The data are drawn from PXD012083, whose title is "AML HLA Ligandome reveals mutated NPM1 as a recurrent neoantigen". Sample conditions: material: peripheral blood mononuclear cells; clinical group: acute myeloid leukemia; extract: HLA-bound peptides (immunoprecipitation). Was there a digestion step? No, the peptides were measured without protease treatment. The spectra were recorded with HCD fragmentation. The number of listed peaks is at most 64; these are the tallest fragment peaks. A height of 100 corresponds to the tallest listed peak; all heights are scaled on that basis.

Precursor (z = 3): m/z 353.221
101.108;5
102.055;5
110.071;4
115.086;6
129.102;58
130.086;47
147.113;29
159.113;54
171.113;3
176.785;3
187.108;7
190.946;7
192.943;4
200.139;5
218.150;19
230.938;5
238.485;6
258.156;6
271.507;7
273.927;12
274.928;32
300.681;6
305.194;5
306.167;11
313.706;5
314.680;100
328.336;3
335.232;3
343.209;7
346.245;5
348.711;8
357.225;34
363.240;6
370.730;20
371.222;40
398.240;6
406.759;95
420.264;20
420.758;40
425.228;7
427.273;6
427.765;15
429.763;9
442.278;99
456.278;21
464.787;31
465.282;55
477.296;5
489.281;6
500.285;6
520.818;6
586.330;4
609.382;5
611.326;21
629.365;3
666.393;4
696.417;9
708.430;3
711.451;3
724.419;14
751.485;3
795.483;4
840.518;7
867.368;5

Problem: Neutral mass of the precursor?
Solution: That works out to 1056.641 Da: (m/z − 1.00728) × 3.

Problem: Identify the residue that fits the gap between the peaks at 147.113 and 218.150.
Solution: For a gap of 71.037, the match is alanine (A), with residue mass 71.037.

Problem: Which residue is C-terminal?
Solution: Lysine, K.

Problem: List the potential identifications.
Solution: {"SVRERLVAK": 0.99}

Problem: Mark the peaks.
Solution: 101.11 imm. K | 102.06 imm. E | 129.10 y1-H2O | 130.09 y1-NH3 | 147.11 y1 | 159.11 y3^2 | 171.11 internal VA | 187.11 b2 | 200.14 y2-H2O | 218.15 y2 | 306.17 b5-NH3^2 | 314.68 b5^2 | 343.21 b3 | 371.22 b6^2 | 420.76 b7^2 | 427.27 y7-H2O^2 | 427.77 y7-NH3^2 | 456.28 b8^2 | 477.30 y8-NH3^2 | 611.33 b5-NH3

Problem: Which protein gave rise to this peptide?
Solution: Tetratricopeptide repeat protein 24 (TTC24, A2A3L6), residues 389 to 397.

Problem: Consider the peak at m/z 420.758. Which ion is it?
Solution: Peak m/z 420.758 -> b7^2: the first 7 residues (SVRERLV), charge 2+.

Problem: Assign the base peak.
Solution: m/z: 314.680 | Ion: b5^2 | Description: the first 5 residues (SVRER), charge 2+